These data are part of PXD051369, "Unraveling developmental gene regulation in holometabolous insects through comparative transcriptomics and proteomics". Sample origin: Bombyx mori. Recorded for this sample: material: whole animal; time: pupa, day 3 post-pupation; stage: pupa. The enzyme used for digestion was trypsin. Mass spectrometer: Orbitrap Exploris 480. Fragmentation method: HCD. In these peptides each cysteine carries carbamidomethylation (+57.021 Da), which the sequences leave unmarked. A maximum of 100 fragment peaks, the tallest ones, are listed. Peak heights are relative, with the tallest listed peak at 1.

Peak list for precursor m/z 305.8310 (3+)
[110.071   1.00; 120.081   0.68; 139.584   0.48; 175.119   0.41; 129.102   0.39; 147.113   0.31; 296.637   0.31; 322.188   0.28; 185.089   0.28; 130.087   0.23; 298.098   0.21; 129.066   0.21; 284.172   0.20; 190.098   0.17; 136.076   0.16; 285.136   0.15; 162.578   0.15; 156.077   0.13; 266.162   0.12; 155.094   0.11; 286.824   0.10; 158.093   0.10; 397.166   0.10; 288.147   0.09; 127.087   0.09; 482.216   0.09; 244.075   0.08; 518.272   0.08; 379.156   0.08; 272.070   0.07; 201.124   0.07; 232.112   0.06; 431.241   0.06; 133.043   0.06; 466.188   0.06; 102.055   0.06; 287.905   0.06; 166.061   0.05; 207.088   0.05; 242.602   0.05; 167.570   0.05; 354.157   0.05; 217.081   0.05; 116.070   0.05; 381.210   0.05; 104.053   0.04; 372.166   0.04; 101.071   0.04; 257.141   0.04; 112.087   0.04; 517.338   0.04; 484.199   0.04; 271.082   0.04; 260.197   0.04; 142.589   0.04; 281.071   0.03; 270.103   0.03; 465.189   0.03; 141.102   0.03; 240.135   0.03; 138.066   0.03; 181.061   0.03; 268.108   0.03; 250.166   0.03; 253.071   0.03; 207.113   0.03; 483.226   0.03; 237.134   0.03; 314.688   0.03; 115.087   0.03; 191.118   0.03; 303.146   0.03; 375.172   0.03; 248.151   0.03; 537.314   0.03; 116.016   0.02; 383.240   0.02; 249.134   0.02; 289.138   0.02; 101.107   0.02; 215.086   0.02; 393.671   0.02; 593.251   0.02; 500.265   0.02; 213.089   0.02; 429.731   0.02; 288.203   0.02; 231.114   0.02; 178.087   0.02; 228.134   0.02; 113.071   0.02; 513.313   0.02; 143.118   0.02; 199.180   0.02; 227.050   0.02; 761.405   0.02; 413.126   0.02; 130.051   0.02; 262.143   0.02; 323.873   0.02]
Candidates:
1. GPDEEKIK (prob. 0.90)
Mods: none
Molecular formula: C39H66N10O15
Monoisotopic mass: 914.4709 Da
Mass error: +0.3 ppm
Share of listed intensity explained: 15%
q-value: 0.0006
Observed mass: 914.471 Da
Residues the ladder does not order: D3-E4, E5-K6
Annotated peaks:
| m/z | ion |
|---|---|
| 101.107 | Imm-K |
| 102.055 | Imm-E |
| 127.087 | a2 |
| 129.102 | y1-H2O |
| 130.087 | y1-NH3 |
| 147.113 | y1 |
| 250.166 | y4-H2O++ |
| 260.197 | y2 |
| 286.824 | y7+++ |
| 314.688 | y5-H2O++ |
| 381.210 | y6++ |
| 429.731 | y7++ |
| 517.338 | y4 |
| 761.405 | y6 |
Likely co-fragmented peptide: HCVSFHK (3+, m/z 305.48): y2 284.172, b2 298.098, b3 397.166, y3 431.241, b4 484.199, y4 518.272